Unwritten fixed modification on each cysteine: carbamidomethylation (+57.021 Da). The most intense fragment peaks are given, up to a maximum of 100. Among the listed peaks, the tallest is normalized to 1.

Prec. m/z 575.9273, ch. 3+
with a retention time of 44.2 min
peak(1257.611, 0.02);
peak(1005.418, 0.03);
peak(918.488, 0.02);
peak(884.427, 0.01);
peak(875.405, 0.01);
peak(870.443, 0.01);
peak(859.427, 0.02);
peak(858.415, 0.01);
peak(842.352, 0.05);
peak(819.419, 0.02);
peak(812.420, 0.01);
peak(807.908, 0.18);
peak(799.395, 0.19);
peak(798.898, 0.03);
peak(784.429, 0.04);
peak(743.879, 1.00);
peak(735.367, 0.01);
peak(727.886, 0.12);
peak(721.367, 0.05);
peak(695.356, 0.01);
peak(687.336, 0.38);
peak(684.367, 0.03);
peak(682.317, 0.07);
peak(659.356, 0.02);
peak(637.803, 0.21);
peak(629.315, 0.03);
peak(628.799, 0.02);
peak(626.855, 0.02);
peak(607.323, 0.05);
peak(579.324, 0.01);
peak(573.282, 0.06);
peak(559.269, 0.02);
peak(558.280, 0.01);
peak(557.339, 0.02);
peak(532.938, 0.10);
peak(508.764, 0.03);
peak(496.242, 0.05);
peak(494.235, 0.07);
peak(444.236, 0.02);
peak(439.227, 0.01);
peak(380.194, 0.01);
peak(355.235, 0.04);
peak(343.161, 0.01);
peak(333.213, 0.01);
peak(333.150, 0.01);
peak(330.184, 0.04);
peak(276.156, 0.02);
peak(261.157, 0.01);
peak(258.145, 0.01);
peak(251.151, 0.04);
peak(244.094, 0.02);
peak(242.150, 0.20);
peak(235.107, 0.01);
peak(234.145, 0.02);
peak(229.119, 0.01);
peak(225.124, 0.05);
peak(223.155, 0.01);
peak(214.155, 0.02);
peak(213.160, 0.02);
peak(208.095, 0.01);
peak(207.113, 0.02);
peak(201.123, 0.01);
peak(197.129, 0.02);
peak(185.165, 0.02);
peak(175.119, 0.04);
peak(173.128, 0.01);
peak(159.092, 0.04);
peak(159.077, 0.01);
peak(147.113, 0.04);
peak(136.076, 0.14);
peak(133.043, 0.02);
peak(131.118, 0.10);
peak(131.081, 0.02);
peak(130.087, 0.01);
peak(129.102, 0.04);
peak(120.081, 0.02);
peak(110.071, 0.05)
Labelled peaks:
147.113,y1 +K
276.156,y2 +E
496.242,y4 +GY
682.317,y5 +W
842.352,y6 +C
1005.418,y7 +Y
251.151,b2 +HL
380.194,b3 +E
494.235,b4 +N
607.323,b5 +L
721.367,b6 +N
884.427,b7 +Y
129.102,y1-H2O
130.087,y1-NH3
258.145,y2-H2O
333.150,y5-NH3 2+
223.155,a2
579.324,a5
110.071,H immonium
133.043,C(cam) immonium
136.076,Y immonium
159.092,W immonium
Best hit: HLENLNYCWGYEK 99%
PTMs: only the fixed ones | Elemental formula: C78H108N20O23S | Precursor mass error: -0.9 ppm | Cleavages seen: 10 of 12 | Taxon: Mus musculus | Order not shown by the fragments: H1-L2, G10-Y11

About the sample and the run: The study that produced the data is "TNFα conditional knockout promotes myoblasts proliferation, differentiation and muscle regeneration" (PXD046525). Sample origin: Mus musculus. Sample conditions: material: primary myoblasts; genotype: floxed control (Tnf flox); time: 2 days differentiation; extract: cytoplasmic protein fraction. Enzyme used for proteolysis: trypsin. The mass spectrometer used was Orbitrap Exploris 480, with HCD as the fragmentation method.